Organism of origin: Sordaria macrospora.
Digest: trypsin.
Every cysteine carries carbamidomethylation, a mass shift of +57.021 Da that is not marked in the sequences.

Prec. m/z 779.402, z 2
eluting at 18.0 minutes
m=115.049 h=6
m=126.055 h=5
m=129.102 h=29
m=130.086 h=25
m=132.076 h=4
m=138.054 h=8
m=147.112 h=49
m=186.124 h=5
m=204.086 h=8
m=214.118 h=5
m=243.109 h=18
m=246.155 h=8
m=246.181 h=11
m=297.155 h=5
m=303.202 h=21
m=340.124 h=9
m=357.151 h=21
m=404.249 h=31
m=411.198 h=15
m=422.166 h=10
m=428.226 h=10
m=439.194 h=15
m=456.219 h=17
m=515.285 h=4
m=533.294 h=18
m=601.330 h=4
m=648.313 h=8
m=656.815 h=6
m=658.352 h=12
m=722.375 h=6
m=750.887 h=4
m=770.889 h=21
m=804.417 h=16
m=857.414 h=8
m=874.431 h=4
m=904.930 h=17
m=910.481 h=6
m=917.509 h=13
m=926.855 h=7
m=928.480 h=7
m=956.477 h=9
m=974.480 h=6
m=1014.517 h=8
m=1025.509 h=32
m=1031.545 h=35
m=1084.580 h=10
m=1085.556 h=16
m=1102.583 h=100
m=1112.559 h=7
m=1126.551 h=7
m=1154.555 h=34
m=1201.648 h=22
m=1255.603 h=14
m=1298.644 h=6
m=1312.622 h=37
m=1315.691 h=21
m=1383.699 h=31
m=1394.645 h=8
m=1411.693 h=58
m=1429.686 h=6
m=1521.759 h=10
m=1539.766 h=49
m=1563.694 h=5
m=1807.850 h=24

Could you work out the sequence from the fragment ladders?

Converting the precursor at m/z 779.402 (2+) to neutral mass gives 1556.789 Da.

Start at 19.018 (water plus a proton) and follow the y series from the C-terminus:
y1 147.112: +128.094 = K
y2 246.181: +99.069 = V
y3 303.202: +57.021 = G
y4 404.249: +101.047 = T
y5 533.294: +129.045 = E
y6 648.313: +115.019 = D
y7 804.417: +156.104 = R
y8 917.509: +113.092 = L/I
y9 1031.545: +114.036 = N
y10 1102.583: +71.038 = A
y11 1201.648: +99.065 = V
y12 1315.691: +114.043 = N
Intact peptide (MH+) less the final y ion: 242.11 = a gap, perhaps N + Q

b ions, from the N-terminus, starting at a proton (1.007):
b ion 115.049: +114.042 = a gap consistent with N, or G + G
b ion 243.109: +128.060 = Q
b ion 357.151: +114.042 = N
b ion 456.219: +99.068 = V
b ion 910.481: +454.262 = a gap, left open
b ion 1025.509: +115.028 = D
b ion 1154.555: +129.046 = E
b ion 1255.603: +101.048 = T
b ion 1312.622: +57.019 = G
b ion 1411.693: +99.071 = V
Delta (MH+ - H2O - last b): 128.09 = K

So far the sequence reads (114.042 Da)QNVANLRDETGVK, with masses in place of the unread parts. I and L are not distinguished.

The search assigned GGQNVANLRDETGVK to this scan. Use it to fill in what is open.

Gap 114.042 -> GG (114.043)
The peptide's calculated mass is 1556.791 Da.

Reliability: 99%
Labelled peaks: 1102.583 (y10), 1411.693 (b14), 147.112 (y1), 1312.622 (b13), 1031.545 (y9), 1154.555 (b11), 1025.509 (b10), 404.249 (y4), 1383.699 (a14), 129.102 (y1-H2O), 130.086 (y1-NH3), 1201.648 (y11), 357.151 (b4), 1315.691 (y12), 303.202 (y3), 770.889 (parent-NH3^2), 533.294 (y5), 243.109 (b3), 456.219 (b5), 804.417 (y7), 1085.556 (y10-NH3), 439.194 (b5-NH3), 1255.603 (b12), 917.509 (y8), 658.352 (y12^2), 246.181 (y2), 1084.580 (y10-H2O), 428.226 (a5), 340.124 (b4-NH3), 648.313 (y6), 1014.517 (y9-NH3), 1126.551 (a11), 722.375 (y13^2), 656.815 (b13^2), 115.049 (b2), 910.481 (b9), 186.124 (NV-CO internal), 214.118 (NV internal), 750.887 (y14^2), 601.330 (y11^2), 515.285 (y5-H2O)